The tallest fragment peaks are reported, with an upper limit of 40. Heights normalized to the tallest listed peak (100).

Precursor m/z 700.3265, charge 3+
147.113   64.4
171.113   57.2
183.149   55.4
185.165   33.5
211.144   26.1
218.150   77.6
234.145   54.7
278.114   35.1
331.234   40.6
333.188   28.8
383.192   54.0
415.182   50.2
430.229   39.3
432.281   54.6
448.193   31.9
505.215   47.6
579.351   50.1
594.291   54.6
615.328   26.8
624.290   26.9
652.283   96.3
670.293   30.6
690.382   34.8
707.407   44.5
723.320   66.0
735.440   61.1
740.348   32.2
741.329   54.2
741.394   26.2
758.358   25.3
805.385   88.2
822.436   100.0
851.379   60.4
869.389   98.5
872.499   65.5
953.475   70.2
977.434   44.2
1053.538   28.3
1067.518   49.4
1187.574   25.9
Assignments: y1 at 147.113, y2 at 218.150, y3 at 331.234, y4 at 432.281, y5 at 579.351, y6 at 707.407, y7 at 822.436, y8 at 953.475, y9 at 1067.518, b7 at 670.293, b8 at 741.329, b9 at 869.389, y6-NH3 at 690.382, b5-H2O at 448.193, b6-H2O at 505.215, b7-H2O at 652.283, b8-H2O at 723.320, b9-H2O at 851.379, int YN at 278.114
Candidate: EGAAHGFAQYNMDQFTLAK
Chance of being right: 99%
PTMs: none
Chemical formula: C93H135N25O29S
Calculated mass: 2097.9578 Da
Precursor mass error: -0.1 ppm
Explained intensity: 55%
Order not shown by the fragments: E1-F7

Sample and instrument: Source species: Dicentrarchus labrax. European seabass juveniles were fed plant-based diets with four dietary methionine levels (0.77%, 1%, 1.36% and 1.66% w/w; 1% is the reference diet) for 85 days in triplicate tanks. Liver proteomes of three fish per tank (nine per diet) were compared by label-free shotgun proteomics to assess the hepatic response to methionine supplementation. Digestion was done with trypsin. The data come from Q Exactive.